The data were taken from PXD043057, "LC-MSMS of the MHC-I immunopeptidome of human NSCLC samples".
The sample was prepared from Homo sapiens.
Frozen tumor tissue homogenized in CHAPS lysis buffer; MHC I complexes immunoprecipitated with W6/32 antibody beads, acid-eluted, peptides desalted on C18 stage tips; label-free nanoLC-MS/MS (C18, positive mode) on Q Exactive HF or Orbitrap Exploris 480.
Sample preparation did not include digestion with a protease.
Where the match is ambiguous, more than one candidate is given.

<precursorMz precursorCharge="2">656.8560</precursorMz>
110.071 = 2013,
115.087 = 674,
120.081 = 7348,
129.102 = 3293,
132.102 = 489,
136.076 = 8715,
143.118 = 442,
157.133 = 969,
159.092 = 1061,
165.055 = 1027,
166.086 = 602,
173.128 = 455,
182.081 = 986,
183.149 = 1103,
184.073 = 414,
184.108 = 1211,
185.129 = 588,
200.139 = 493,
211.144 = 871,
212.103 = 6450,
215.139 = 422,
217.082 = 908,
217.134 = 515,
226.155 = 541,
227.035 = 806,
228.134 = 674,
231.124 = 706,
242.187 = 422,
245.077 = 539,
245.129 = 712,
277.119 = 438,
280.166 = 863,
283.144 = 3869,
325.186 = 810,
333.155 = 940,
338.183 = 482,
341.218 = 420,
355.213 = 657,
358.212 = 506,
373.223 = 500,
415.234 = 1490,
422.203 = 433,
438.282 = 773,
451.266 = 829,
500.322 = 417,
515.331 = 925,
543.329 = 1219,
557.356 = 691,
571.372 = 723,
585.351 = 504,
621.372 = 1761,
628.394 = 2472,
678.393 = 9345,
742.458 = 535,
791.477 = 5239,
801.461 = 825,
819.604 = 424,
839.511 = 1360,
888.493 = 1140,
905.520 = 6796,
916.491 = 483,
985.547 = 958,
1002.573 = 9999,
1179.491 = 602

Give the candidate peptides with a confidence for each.
FYPNIGGIIRY (prob. 99%)

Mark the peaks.
120.08 is F immonium; 136.08 is Y immonium; 182.08 is y1; 184.11 is int(PN-CO); 200.14 is int(NI-CO); 212.10 is int(PN); 228.13 is int(NI); 283.14 is a2; 325.19 is int(PNI); 338.18 is y2; 341.22 is int(IGGI); 451.27 is y3; 621.37 is y5; 678.39 is y6; 791.48 is y7; 888.49 is y8-NH3; 905.52 is y8; 985.55 is y9-NH3; 1002.57 is y9

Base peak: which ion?
m/z 1002.573 = y9; the last 9 residues (PNIGGIIRY), charge 1+.

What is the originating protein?
Neutral amino acid transporter 9 (SLC38A9, Q8NBW4), residues 498 to 508.

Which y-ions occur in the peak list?
y1, y2, y3, y5, y6, y7, y8 and y9.

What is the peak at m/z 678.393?
The ion at m/z 678.393 is y6, corresponding to the last 6 residues (GGIIRY), charge 1+.